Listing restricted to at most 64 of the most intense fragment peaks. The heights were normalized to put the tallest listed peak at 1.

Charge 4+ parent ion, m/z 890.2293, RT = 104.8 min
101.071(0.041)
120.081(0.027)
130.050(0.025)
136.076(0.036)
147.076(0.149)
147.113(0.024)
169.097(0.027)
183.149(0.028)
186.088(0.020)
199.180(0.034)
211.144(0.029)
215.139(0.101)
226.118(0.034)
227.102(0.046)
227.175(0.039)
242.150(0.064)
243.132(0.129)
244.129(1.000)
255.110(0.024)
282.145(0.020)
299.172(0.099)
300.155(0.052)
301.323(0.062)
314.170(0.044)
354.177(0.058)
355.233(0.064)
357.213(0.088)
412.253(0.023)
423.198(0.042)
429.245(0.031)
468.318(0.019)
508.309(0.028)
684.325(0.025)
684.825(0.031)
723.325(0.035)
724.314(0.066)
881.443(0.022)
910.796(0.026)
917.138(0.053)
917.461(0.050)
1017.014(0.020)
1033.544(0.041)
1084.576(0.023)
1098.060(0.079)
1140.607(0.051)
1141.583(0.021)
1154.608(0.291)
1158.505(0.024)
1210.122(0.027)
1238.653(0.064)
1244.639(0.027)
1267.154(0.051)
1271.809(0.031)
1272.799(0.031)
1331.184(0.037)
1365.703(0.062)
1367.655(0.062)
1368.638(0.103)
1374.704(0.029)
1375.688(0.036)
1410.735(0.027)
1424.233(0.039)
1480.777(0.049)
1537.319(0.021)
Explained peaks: 147.076 [y1] | 244.129 [y2] | 357.213 [y3] | 243.132 [b2] | 314.170 [b3] | 1098.060 [b19^2+] | 1154.608 [b20^2+] | 1238.653 [b22^2+] | 1267.154 [b23^2+] | 1331.184 [b24^2+] | 1374.704 [b25^2+] | 1424.233 [b26^2+] | 1480.777 [b27^2+] | 1537.319 [b28^2+] | 130.050 [y1-NH3] | 226.118 [y2-H2O] | 227.102 [y2-NH3] | 1365.703 [b25-H2O^2+] | 215.139 [a2] | 169.097 [int(PA)] | 183.149 [int(LP-CO)] | 186.088 [int(GQ)] | 199.180 [int(LL-CO)] | 211.144 [int(LP)] | 227.175 [int(LL)] | 242.150 [int(QL)] | 300.155 [int(DIA)] | 354.177 [int(PAGQ)] | 355.233 [int(LLQ)] | 468.318 [int(LLQL)] | 101.071 [imm Q] | 136.076 [imm Y]
Putative IDs:
  LEAAEDIAYQLSRSRNITYLPAGQSVLLQLPQ (high)
Mods: none
Elemental formula: C158H257N43O50
Calculated monoisotopic mass: 3556.8889 Da
Intensity explained: 70%
Bond coverage: 14 of 31
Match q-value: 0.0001
From protein: Prohibitin 1 (Phb1, P67778)
Protein's organism: Mus musculus
Measured neutral mass: 3556.888 Da
Residues whose order the peaks leave open: L1-E2, A4-Y19, P21-A22

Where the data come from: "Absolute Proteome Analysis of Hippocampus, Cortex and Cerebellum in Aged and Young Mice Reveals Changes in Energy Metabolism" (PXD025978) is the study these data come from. The sample derives from Mus musculus. Sample conditions: strain: C57BL/10J; extract: SDS lysate, MED FASP LysC and trypsin digest. The proteins had been digested by trypsin. The fragmentation method was HCD, and the measurements were made on Q Exactive HF.